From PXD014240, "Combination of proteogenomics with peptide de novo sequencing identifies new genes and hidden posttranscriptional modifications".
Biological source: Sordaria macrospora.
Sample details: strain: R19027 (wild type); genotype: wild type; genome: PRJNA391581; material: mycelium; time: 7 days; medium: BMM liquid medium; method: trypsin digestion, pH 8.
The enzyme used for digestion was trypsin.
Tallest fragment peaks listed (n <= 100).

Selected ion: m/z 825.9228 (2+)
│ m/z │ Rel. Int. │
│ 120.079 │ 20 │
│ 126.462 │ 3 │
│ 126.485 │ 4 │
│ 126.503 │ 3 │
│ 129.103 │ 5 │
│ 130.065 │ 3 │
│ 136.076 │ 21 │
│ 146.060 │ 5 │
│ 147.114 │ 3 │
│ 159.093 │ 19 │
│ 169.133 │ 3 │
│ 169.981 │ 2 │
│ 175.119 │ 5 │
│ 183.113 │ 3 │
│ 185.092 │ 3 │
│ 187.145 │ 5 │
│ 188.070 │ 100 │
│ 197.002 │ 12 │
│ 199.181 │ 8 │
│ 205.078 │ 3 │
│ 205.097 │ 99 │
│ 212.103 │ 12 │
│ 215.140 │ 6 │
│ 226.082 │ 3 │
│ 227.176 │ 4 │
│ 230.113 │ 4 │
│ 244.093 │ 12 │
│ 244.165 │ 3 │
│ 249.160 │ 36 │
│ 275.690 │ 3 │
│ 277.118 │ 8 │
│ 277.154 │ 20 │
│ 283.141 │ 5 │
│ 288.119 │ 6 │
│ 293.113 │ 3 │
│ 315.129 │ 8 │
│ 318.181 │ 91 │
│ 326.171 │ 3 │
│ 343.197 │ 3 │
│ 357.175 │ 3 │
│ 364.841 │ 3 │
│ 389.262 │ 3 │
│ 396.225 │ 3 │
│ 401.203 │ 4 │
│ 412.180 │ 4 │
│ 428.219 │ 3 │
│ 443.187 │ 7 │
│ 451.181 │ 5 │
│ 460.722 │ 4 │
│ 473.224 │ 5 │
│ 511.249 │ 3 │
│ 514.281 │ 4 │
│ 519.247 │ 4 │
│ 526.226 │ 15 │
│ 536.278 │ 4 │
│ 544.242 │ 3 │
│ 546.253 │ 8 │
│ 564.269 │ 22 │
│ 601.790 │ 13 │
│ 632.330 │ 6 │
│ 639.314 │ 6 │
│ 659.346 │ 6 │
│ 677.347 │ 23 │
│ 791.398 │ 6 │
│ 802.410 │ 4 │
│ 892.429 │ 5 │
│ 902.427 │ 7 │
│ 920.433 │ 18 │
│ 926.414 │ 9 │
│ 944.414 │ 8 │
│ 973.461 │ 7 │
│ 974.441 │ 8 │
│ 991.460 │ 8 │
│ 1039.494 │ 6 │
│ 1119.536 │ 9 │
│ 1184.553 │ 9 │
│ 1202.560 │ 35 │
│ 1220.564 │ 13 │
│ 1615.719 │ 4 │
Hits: {"LYTDAINEAQTILW": "confident, 99%"}
Theoretical neutral mass: 1649.8301 Da | Bonds covered: 10 of 13 | Taxon: Sordaria macrospora | Observed mass: 1649.831 Da
Annotation: 136.076 (immonium Y) | 159.093 (immonium W) | 187.145 (internal TI-CO) | 199.181 (internal IL-CO) | 205.097 (y1) | 212.103 (internal QT-H2O) | 215.140 (internal TI) | 226.082 (internal NE-H2O) | 227.176 (internal IL) | 230.113 (internal QT) | 244.093 (internal NE) | 249.160 (a2) | 277.154 (b2) | 288.119 (internal TDA) | 315.129 (internal NEA) | 318.181 (y2) | 343.197 (internal QTI) | 357.175 (internal INE) | 401.203 (internal TDAI) | 443.187 (internal NEAQ) | 451.181 (internal YTDA) | 546.253 (b5-H2O) | 564.269 (b5) | 659.346 (b6-H2O) | 677.347 (b6) | 791.398 (b7) | 902.427 (b8-H2O) | 920.433 (b8) | 973.461 (b9-H2O) | 974.441 (b9-NH3) | 991.460 (b9) | 1119.536 (b10) | 1202.560 (b11-H2O) | 1220.564 (b11)